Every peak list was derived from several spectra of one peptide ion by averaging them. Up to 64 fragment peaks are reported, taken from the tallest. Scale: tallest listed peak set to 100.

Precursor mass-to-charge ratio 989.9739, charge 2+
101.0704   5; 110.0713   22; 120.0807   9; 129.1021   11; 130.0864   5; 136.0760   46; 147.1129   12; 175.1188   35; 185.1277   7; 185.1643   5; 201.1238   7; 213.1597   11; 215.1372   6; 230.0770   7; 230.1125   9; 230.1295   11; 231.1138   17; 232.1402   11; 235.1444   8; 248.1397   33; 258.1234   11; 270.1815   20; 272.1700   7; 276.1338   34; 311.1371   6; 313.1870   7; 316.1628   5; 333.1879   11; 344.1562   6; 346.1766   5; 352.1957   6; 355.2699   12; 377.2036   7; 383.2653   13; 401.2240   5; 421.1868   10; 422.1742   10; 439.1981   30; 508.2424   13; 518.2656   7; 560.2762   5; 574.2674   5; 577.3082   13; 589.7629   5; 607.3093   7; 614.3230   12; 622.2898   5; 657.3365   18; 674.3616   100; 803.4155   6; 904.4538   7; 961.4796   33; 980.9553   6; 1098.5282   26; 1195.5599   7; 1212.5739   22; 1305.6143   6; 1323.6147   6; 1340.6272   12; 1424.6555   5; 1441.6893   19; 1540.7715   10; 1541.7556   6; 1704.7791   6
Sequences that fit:
  QFYVTQNHGTEPPFTGR | almost certain, 99%
Modifications: none
Protein: Peptide methionine sulfoxide reductase MsrB (msrB, P0A746)
Residues: 18-34
Residues whose order the peaks leave open: Q1-F2, T10-E11, P13-F14
Peaks accounted for: 674.3616 -> y6, 136.0760 -> Imm-Y, 175.1188 -> y1, 276.1338 -> b2, 961.4796 -> y9, 248.1397 -> a2, 439.1981 -> b3, 1098.5282 -> y10, 1212.5739 -> y11, 110.0713 -> Imm-H, 1441.6893 -> y13, 657.3365 -> y6-NH3, 577.3082 -> y5, 1340.6272 -> y12, 232.1402 -> y2, 258.1234 -> b2-H2O, 333.1879 -> y3, 422.1742 -> b3-NH3, 421.1868 -> b3-H2O, 120.0807 -> Imm-F, 230.1125 -> int(TQ), 1195.5599 -> y11-NH3, 904.4538 -> y8, 201.1238 -> int(VT), 344.1562 -> int(TQN), 311.1371 -> int(FY), 980.9553 -> prec-H2O^2, 1323.6147 -> y12-NH3, 1424.6555 -> y13-NH3, 101.0704 -> a1, 346.1766 -> int(PFT), 316.1628 -> y3-NH3, 560.2762 -> y5-NH3, 622.2898 -> b5-NH3

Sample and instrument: Taxon: Escherichia coli. Note that fragmentation was by HCD.